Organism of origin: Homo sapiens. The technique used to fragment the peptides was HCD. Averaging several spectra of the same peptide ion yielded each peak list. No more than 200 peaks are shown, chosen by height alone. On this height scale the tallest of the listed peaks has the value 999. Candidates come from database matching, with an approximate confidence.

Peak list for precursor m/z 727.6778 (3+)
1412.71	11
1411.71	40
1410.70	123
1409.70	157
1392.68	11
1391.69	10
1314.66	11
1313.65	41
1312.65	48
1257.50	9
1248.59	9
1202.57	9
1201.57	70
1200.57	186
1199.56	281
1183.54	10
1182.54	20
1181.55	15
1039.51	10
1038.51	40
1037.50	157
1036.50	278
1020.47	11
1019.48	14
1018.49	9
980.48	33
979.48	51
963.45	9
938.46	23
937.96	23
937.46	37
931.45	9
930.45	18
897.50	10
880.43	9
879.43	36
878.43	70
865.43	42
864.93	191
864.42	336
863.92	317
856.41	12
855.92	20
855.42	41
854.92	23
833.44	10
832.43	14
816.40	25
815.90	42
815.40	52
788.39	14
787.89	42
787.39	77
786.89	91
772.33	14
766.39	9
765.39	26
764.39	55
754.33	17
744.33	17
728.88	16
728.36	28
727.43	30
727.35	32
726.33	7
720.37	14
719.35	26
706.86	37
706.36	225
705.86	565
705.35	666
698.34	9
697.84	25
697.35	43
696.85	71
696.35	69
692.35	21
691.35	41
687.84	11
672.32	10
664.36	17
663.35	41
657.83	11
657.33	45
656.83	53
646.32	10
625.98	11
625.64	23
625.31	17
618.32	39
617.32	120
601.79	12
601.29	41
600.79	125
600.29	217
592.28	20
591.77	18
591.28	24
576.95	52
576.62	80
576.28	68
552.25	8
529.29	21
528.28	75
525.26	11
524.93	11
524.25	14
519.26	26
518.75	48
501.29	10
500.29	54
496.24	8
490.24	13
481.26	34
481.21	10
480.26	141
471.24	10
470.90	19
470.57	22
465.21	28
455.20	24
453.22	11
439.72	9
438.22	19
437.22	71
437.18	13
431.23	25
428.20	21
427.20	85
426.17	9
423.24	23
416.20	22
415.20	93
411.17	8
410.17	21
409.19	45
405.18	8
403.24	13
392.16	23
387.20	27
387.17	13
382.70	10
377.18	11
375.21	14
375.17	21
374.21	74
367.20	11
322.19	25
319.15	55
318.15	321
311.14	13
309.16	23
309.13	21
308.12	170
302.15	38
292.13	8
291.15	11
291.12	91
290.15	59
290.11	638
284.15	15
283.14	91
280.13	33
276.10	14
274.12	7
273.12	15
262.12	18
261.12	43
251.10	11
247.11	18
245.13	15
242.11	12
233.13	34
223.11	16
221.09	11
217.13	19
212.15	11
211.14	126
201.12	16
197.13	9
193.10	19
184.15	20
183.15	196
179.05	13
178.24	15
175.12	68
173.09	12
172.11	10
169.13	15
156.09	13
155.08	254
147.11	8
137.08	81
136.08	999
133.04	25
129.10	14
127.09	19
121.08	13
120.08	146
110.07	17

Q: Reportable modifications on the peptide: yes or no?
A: None.

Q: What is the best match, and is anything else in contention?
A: GSYFPGYPIYGTNFHGTFR (0.99)

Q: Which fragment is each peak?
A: 110.07 (immonium H); 120.08 (immonium F); 121.08 (immonium F M+1); 127.09 (PG-CO internal); 136.08 (immonium Y); 137.08 (immonium Y M+1); 155.08 (PG internal); 156.09 (PG internal M+1); 175.12 (y1); 183.15 (PI-CO internal); 184.15 (PI-CO internal M+1); 193.10 (GY-CO internal); 211.14 (PI internal); 212.15 (PI internal M+1); 217.13 (FP-CO internal); 221.09 (GY internal); 223.11 (SY-CO internal); 233.13 (YP-CO internal); 245.13 (FP internal); 251.10 (SY internal); 261.12 (YP internal); 262.12 (NF internal); 273.12 (GTN internal); 280.13 (a3); 283.14 (YF-CO internal); 284.15 (YF-CO internal M+1); 290.11 (b3-H2O); 291.12 (b3-H2O M+1); 302.15 (FPG internal); 308.12 (b3); 309.13 (b3 M+1); 309.16 (y5^2); 311.14 (YF internal); 318.15 (PGY internal); 319.15 (PGY internal M+1); 322.19 (y2); 374.21 (YPI internal); 375.21 (YPI internal M+1); 382.70 (y6^2); 415.20 (PGYP internal); 416.20 (PGYP internal M+1); 423.24 (y3); 427.20 (a4); 428.20 (a4 M+1); 431.23 (GYPI internal); 437.18 (b4-H2O); 439.72 (y7^2); 455.20 (b4); 465.21 (YFPG internal); 480.26 (y4); 481.26 (y4 M+1); 490.24 (y8^2); 518.75 (y9^2); 519.26 (y9^2 M+1); 524.25 (a5); 528.28 (PGYPI internal); 529.29 (PGYPI internal M+1); 552.25 (b5); 591.77 (y10-NH3^2); 592.28 (y10-NH3^2 M+1); 600.29 (y10^2); 600.79 (y10^2 M+1); 601.29 (y10^2 M+2); 601.79 (y10^2 M+3); 617.32 (y5); 618.32 (y5 M+1); 625.31 (y16^3); 625.64 (y16^3 M+1); 625.98 (y16^3 M+2); 646.32 (PIYGTN internal); 656.83 (y11^2); 657.33 (y11^2 M+1); 657.83 (y11^2 M+2); 691.35 (PGYPIY internal); 692.35 (PGYPIY internal M+1); 696.35 (y12-H2O^2); 696.85 (y12-NH3^2); 697.35 (y12-NH3^2 M+1); 697.84 (y12-NH3^2 M+2); 698.34 (y12-NH3^2 M+3); 705.35 (y12^2); 705.86 (y12^2 M+1); 706.36 (y12^2 M+2); 706.86 (y12^2 M+3); 744.33 (a7); 754.33 (b7-H2O); 764.39 (y6); 765.39 (y6 M+1); 766.39 (y6 M+2); 772.33 (b7); 786.89 (y13^2); 787.39 (y13^2 M+1); 787.89 (y13^2 M+2); 788.39 (y13^2 M+3); 815.40 (y14^2); 815.90 (y14^2 M+1); 816.40 (y14^2 M+2); 854.92 (y15-H2O^2); 855.42 (y15-NH3^2); 855.92 (y15-NH3^2 M+1); 856.41 (y15-NH3^2 M+2); 863.92 (y15^2); 864.42 (y15^2 M+1); 864.93 (y15^2 M+2); 865.43 (y15^2 M+3); 878.43 (y7); 879.43 (y7 M+1); 880.43 (y7 M+2); 937.46 (y16^2); 937.96 (y16^2 M+1); 938.46 (y16^2 M+2); 979.48 (y8); 980.48 (y8 M+1); 1018.49 (y9-H2O); 1019.48 (y9-NH3); 1020.47 (y9-NH3 M+1); 1036.50 (y9); 1037.50 (y9 M+1); 1038.51 (y9 M+2); 1039.51 (y9 M+3); 1181.55 (y10-H2O); 1182.54 (y10-NH3); 1183.54 (y10-NH3 M+1); 1199.56 (y10); 1200.57 (y10 M+1); 1201.57 (y10 M+2); 1202.57 (y10 M+3); 1312.65 (y11); 1313.65 (y11 M+1); 1314.66 (y11 M+2); 1391.69 (y12-H2O); 1392.68 (y12-NH3); 1409.70 (y12); 1410.70 (y12 M+1); 1411.71 (y12 M+2); 1412.71 (y12 M+3)